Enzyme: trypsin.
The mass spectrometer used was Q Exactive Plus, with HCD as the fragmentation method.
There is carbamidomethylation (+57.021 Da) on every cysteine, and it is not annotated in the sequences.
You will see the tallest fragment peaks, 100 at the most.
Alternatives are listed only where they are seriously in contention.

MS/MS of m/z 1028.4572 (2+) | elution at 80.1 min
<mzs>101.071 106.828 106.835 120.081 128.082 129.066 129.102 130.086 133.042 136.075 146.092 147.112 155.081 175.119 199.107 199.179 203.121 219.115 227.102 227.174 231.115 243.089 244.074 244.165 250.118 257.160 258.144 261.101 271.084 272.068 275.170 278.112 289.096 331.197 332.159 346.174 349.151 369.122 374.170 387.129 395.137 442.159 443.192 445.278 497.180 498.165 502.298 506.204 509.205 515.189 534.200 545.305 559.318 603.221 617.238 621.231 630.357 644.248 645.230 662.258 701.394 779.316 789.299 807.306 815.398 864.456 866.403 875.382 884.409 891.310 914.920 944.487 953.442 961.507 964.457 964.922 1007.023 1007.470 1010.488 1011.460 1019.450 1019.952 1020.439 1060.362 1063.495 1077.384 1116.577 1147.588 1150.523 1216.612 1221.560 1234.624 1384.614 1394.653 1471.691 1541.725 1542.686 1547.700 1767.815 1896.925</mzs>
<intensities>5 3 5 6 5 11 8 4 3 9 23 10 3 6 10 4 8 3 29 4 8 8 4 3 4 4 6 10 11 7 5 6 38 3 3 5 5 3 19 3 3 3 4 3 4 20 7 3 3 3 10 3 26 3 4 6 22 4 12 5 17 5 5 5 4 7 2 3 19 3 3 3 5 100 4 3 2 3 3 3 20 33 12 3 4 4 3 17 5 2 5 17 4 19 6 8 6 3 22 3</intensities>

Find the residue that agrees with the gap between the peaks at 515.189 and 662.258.
Peak-to-peak difference 147.069; matches phenylalanine (F), residue mass 147.068.

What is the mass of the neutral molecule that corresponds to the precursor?
The expression (m/z − 1.00728) × 2 evaluates to 2054.900 Da.

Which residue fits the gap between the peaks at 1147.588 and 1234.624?
The gap comes to 87.036. The residue that fits is serine (S), residue mass 87.032.

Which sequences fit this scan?
QCPEFCSWPYAAGGGLQK (near certain)

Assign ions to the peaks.
  101.071 a1
  120.081 Imm-F
  129.066 int(AG)
  129.102 y1-H2O
  130.086 y1-NH3
  133.042 Imm-C(cam)
  136.075 Imm-Y
  147.112 y1
  199.107 int(PE-CO)
  227.102 int(PE)
  257.160 y2-H2O
  258.144 y2-NH3
  261.101 a2
  271.084 b2-H2O
  272.068 b2-NH3
  275.170 y2
  289.096 b2
  332.159 int(PYA)
  369.122 b3-NH3
  374.170 int(PEF)
  395.137 int(FCS)
  445.278 y4
  497.180 b4-H2O
  498.165 b4-NH3
  502.298 y5
  515.189 b4
  534.200 int(CPEF)
  559.318 y6
  621.231 int(PEFCS)
  630.357 y7
  644.248 b5-H2O
  645.230 b5-NH3
  662.258 b5
  701.394 y8
  807.306 int(PEFCSW)
  864.456 y9
  884.409 y16^2+
  891.310 b7-H2O
  944.487 y10-NH3
  961.507 y10
  1019.450 prec-H2O^2+
  1019.952 prec-NH3^2+
  1077.384 b8-H2O
  1147.588 y11
  1216.612 y12-H2O
  1234.624 y12
  1394.653 y13
  1541.725 y14
  1767.815 y16

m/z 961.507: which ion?
m/z 961.507 corresponds to y10, i.e. the last 10 residues (PYAAGGGLQK), charge 1+.

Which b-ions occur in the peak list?
b2, b4 and b5.